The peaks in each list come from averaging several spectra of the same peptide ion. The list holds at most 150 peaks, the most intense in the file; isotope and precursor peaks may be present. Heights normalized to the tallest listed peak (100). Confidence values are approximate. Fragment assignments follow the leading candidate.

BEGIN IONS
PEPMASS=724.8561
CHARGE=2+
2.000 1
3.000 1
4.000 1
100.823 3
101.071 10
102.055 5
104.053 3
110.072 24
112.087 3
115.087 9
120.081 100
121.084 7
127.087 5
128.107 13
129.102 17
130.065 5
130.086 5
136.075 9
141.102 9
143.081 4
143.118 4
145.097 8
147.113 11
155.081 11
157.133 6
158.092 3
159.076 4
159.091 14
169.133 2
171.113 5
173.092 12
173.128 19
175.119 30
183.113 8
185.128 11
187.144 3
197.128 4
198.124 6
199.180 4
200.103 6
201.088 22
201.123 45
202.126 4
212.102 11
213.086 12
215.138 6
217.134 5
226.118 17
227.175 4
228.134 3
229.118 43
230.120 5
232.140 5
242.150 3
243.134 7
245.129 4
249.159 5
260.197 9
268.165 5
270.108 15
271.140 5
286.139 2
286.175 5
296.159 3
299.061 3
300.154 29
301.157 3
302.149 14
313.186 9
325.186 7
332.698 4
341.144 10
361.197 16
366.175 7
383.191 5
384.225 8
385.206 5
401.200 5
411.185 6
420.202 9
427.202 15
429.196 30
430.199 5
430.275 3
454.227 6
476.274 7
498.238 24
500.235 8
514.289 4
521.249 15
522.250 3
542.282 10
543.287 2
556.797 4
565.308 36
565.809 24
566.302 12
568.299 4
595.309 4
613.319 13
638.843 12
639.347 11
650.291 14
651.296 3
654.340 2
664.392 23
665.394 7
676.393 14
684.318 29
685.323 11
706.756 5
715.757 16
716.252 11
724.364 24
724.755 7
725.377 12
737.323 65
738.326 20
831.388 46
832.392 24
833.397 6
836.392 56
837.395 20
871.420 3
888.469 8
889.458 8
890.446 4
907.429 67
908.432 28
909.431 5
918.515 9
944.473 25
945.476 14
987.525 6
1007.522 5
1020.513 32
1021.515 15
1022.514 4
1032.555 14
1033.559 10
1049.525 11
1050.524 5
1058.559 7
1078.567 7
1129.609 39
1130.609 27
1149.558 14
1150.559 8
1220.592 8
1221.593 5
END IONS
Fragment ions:
  175.119 y1
  232.140 y2
  420.202 y4
  521.249 y5
  650.291 y6
  737.323 y7
  836.392 y8
  907.429 y9
  1020.513 y10
  1149.558 y11
  1220.592 y12
  229.118 b2
  300.154 b3
  429.196 b4
  542.282 b5
  613.319 b6
  158.092 y1-NH3
  411.185 b4-H2O
  595.309 b6-H2O
  201.123 a2
  401.200 a4
  514.289 a5
  385.206 int(AELA)
  102.055 immonium E
  104.053 immonium M
  112.087 immonium R-NH3
  202.126 a2 isotope
  230.120 b2 isotope
  301.157 b3 isotope
  430.199 b4 isotope
  522.250 y5 isotope
  543.287 b5 isotope
  651.296 y6 isotope
  738.326 y7 isotope
  837.395 y8 isotope
  908.432 y9 isotope
  909.431 y9 2nd isotope
  1021.515 y10 isotope
  1022.514 y10 2nd isotope
  1150.559 y11 isotope
  1221.593 y12 isotope
ID: DLAELAVSETGMGR
Est. probability: 0.99
Formula: C59H101N17O23S
Backbone bonds with an ion: 11 of 13
Protein match: Acetaldehyde dehydrogenase (acetylating) EutE (eutE, P77445)
Position in protein: 73-86
Species: Escherichia coli
Order not shown by the fragments: D1-L2, G11-M12

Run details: Species: Escherichia coli. Fragmentation used: HCD.